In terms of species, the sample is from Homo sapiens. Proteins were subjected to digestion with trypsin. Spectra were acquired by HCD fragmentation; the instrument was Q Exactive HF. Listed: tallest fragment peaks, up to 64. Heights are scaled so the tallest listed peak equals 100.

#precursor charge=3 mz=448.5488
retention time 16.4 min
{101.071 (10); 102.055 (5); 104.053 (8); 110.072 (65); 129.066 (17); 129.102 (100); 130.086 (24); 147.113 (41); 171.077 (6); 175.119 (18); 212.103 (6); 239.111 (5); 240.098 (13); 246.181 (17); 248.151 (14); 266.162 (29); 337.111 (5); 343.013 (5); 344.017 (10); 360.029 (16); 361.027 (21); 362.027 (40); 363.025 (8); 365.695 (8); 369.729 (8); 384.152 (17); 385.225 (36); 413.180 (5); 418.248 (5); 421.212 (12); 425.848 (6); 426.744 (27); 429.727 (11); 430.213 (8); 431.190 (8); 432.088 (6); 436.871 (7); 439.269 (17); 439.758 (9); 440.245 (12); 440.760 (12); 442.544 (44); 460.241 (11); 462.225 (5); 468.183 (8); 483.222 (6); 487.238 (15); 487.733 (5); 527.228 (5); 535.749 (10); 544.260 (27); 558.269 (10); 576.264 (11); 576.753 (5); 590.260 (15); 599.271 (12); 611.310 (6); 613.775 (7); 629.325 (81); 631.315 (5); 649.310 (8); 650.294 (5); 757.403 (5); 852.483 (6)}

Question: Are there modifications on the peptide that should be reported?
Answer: No reportable modification.

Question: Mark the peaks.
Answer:
147.113	y1 +K
460.241	y4 +PSE
365.695	y6^2+ +NR
429.727	y7^2+ +Q
487.238	y8^2+ +D
544.260	y9^2+ +N
599.271	b10^2+
129.102	y1-18
130.086	y1-17
421.212	y7-17^2+
535.749	y9-17^2+
239.111	b2-18
240.098	b2-17
468.183	b4-18
590.260	b10-18^2+
101.071	a1
442.544	p-18^3+
102.055	immonium E

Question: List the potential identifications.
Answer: QQNDQNRPSEK
Conf.: 99%

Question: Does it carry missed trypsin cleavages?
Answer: It has none.

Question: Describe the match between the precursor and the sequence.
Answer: +1.5 ppm, based on a calculated m/z of 448.5481.